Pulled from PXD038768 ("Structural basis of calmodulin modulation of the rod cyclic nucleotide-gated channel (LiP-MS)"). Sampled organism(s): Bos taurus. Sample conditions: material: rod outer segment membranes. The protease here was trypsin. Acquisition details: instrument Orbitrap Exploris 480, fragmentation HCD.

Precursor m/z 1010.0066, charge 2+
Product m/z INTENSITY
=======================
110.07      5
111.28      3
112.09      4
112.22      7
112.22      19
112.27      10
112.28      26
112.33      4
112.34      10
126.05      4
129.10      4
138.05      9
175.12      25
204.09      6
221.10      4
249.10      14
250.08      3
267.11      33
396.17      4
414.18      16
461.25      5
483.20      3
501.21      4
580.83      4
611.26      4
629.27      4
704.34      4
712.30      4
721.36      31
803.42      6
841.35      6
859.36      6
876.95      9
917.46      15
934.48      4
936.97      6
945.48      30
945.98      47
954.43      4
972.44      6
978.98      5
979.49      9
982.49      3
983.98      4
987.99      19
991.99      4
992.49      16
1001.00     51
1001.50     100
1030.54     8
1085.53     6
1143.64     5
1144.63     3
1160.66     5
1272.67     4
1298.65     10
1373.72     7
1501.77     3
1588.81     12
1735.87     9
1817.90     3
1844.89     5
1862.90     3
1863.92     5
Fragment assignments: 175.12 y1 | 461.25 y4 | 721.36 y6 | 934.48 y8 | 1160.66 y10 | 580.83 y10++ | 803.42 y14++ | 876.95 y15++ | 945.48 y16++ | 267.11 b2 | 414.18 b3 | 501.21 b4 | 629.27 b5 | 859.36 b7 | 972.44 b8 | 1085.53 b9 | 1298.65 b11 | 1844.89 b16 | 704.34 y6-NH3 | 917.46 y8-NH3 | 1030.54 y9-NH3 | 1272.67 y11-NH3 | 1373.72 y12-NH3 | 1501.77 y13-NH3 | 1588.81 y14-NH3 | 1735.87 y15-NH3 | 936.97 y16-NH3++ | 249.10 b2-H2O | 396.17 b3-H2O | 483.20 b4-H2O | 611.26 b5-H2O | 712.30 b6-H2O | 841.35 b7-H2O | 954.43 b8-H2O | 1001.00 precursor-H2O++ | 1001.50 precursor-NH3++ | 110.07 immonium H | 112.09 immonium R-NH3 | 945.98 y16++ isotope
Candidate peptides:
* EHFSQTELLGRPYGTQR, 99%
PTMs: none
Molecular formula: C88H135N27O28
Theoretical neutral mass: 2017.9970 Da
Precursor mass error: +0.8 ppm
Explained intensity: 73%
Cleavages seen: 11 of 16
Protein's organism: Bos taurus